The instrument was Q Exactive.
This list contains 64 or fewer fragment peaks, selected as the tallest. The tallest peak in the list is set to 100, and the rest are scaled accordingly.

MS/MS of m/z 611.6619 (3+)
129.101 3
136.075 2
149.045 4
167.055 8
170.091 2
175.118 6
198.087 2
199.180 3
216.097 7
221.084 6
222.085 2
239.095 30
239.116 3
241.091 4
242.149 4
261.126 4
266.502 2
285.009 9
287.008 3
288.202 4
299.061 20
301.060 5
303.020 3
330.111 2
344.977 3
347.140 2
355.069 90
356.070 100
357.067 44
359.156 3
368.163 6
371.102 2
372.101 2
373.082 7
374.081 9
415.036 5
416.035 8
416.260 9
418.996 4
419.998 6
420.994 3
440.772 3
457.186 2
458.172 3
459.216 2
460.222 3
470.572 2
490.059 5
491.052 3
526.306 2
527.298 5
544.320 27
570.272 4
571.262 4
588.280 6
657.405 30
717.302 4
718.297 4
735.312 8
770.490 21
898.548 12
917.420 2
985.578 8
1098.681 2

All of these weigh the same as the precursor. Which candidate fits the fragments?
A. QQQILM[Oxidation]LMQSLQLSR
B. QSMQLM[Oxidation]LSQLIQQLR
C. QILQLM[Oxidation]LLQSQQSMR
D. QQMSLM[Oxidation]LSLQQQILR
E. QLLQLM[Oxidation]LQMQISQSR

QSMQLM[Oxidation]LSQLIQQLR, candidate B. Per candidate, the matched b and y ions number 1 for A, 12 for B, 3 for C, 8 for D and 3 for E.

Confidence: confident
Assignments:
657.405  y5
544.320  y4
770.490  y6
898.548  y7
416.260  y3
735.312  b6
985.578  y8
216.097  b2
175.118  y1
588.280  b5
527.298  y4-NH3
570.272  b5-H2O
717.302  b6-H2O
288.202  y2
718.297  b6-NH3
571.262  b5-NH3
458.172  b4-NH3
460.222  internal SMQL
198.087  b2-H2O
347.140  b3
457.186  b4-H2O
526.306  y4-H2O
917.420  b8-H2O
330.111  b3-NH3